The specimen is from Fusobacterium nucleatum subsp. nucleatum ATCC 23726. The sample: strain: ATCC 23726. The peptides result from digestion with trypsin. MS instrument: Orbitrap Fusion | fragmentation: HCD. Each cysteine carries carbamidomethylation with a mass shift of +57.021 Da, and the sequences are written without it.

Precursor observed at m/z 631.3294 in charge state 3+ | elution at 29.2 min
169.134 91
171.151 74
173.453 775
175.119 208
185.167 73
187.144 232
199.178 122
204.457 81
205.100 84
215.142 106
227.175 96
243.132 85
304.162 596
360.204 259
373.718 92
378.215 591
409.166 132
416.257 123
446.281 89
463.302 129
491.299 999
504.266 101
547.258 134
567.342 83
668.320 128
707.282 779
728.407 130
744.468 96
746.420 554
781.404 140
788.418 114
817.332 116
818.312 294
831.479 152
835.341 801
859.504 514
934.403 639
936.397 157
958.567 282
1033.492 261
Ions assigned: y1 +R 175.119, y2 +E 304.162, y5 +CQD 707.282, y6 +Q 835.341, y7 +V 934.403, y8 +V 1033.492, b3 +[+26.0157]-ITH 378.215, b4 +L 491.299, b7 +PTG 746.420, b7(2+) 373.718, b8 +I 859.504, b9 +V 958.567, y6-H2O 817.332, y6-NH3 818.312, y6-H2O(2+) 409.166, b3-H2O 360.204, b7-H2O 728.407, a4 463.302
Candidate peptides:
* [+26.0157]-ITHLPTGIVVQCQDER - 0.85
Mods: an acetaldehyde adduct on the N-terminus
Calculated mass: 1890.9622 Da
Mass error: +2.2 ppm
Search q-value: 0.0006
From protein: Peptide chain release factor 1 (prfA, Q8R5W0)
Taxon: Fusobacterium nucleatum
Neutral mass: 1890.966 Da